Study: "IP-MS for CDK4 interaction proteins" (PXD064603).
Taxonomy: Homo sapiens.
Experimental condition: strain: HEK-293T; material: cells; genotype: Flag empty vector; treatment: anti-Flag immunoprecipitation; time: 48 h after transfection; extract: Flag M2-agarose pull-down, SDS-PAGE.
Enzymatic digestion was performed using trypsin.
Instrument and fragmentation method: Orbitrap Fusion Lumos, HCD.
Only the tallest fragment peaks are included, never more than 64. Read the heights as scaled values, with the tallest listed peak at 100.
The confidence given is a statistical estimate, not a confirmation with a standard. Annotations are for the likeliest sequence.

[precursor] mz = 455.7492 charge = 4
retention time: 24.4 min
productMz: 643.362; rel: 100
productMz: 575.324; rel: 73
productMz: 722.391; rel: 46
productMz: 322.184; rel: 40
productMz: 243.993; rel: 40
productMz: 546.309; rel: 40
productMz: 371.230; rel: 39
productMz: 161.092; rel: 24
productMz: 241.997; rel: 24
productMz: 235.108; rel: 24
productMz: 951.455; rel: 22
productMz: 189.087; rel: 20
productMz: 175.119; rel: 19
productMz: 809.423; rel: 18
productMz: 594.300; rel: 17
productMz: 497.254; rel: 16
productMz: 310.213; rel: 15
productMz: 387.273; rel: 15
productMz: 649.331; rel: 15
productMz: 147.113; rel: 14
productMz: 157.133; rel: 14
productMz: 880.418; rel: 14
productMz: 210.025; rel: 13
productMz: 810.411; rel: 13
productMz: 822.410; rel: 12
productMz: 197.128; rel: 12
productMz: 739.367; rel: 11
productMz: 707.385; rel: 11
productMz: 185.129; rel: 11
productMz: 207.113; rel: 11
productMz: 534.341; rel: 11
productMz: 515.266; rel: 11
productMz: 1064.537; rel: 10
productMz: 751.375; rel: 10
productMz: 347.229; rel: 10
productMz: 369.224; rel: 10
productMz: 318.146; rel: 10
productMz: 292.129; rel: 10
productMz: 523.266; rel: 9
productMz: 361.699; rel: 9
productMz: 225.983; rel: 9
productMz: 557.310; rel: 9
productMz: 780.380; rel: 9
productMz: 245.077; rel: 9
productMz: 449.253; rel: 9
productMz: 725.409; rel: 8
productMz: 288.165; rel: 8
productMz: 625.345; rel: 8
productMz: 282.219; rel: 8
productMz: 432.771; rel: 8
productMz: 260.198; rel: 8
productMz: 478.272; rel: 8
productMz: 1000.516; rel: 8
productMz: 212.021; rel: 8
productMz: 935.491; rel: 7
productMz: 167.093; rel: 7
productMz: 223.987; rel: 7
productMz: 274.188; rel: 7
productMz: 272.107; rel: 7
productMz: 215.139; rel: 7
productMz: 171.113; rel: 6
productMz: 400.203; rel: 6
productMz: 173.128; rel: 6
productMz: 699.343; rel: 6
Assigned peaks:
y1	147.113
a2	157.133
b2	185.129
y5 2+	322.184
PC[+71.0371]K internal	400.203
y3	449.253
PPC[+71.0371]K internal	497.254
y4	546.309
b6	594.300
y5	643.362
b7	707.385
y14-H2O 2+	809.423
b9	935.491
y8	1000.516
b10	1064.537
Assignment: IATGHNIIDELPPC[+71.0371]KK
Reliability: 60%
Other contenders: something else (prob. 40%)